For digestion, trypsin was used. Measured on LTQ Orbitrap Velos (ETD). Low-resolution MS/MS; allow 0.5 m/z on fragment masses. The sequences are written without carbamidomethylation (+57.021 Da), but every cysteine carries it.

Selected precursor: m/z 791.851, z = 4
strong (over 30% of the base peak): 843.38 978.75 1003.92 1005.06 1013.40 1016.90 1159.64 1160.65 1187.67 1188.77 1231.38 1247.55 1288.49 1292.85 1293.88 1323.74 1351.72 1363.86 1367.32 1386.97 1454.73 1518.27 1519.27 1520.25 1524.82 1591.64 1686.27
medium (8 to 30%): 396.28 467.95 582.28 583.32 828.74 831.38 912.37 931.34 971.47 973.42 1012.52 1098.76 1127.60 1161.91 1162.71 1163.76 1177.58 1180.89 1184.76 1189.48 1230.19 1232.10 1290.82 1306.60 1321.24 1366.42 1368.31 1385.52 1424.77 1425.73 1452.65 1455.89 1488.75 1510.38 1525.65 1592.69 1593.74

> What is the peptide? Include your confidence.
TNSDSALHQSTM[Oxidation]TPSQAESFTGGSQDAHQK
How sure: 0.99

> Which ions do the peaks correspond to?
z3 396.28
z5 582.28
z16++ 831.38
c8 843.38
c9 971.47
z28+++ 978.75
z19++ or c19++ 1003.92
z10 1012.52
z11 or c11 1159.64
z22++ 1161.91
c25++ 1292.85
c12 1306.60
z26++ 1366.42
c27++ 1385.52
c29++ 1518.27
c15 1591.64

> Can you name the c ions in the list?
c8, c9, c12, c15, c25, c27 and c29.

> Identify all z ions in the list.
z3, z5, z10, z16, z22, z26 and z28.

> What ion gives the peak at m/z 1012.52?
m/z 1012.52 = z10; the last 10 residues (TGGSQDAHQK), charge 1+.

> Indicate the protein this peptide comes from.
CREB-regulated transcription coactivator 1 (Crtc1, Q68ED7), residues 149 to 178.